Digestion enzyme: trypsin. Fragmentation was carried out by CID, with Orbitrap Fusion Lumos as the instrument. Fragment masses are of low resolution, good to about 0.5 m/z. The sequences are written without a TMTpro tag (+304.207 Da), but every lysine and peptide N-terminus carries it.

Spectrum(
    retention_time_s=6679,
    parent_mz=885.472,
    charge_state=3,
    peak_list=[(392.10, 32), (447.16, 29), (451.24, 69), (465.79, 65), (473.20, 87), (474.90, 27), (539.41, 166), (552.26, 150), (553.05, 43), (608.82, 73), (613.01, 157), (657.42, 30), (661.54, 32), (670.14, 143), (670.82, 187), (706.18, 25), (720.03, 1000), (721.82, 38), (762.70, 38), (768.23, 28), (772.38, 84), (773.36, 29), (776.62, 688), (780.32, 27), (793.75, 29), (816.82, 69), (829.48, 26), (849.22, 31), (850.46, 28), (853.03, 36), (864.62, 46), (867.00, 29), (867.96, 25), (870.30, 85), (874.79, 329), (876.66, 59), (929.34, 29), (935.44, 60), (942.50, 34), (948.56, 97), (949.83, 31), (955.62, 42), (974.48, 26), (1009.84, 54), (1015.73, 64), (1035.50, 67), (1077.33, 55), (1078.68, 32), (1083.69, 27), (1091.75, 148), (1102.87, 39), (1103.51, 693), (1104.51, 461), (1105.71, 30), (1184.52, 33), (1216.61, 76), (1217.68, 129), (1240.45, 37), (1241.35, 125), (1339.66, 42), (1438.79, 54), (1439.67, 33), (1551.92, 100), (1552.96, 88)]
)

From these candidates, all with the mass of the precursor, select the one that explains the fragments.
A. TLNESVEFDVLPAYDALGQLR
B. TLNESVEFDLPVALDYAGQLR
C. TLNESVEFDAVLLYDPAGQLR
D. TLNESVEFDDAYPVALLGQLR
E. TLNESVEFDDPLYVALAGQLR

Which one? A, TLNESVEFDVLPAYDALGQLR. Ion matches (b and y): 15 for A, 9 for B, 6 for C, 6 for D and 10 for E.

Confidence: 0.99
Annotation: 473.20 y4 | 657.42 y6 | 772.38 y7 | 935.44 y8 | 1103.51 y10 | 552.26 y10(2+) | 1216.61 y11 | 608.82 y11(2+) | 948.56 b6 | 539.41 b7(2+) | 613.01 b8(2+) | 1339.66 b9 | 670.82 b9(2+) | 1438.79 b10 | 720.03 b10(2+) | 1551.92 b11 | 776.62 b11(2+) | 1091.75 b17(2+) | 773.36 y7+i | 1104.51 y10+i | 1439.67 b10+i | 1552.96 b11+i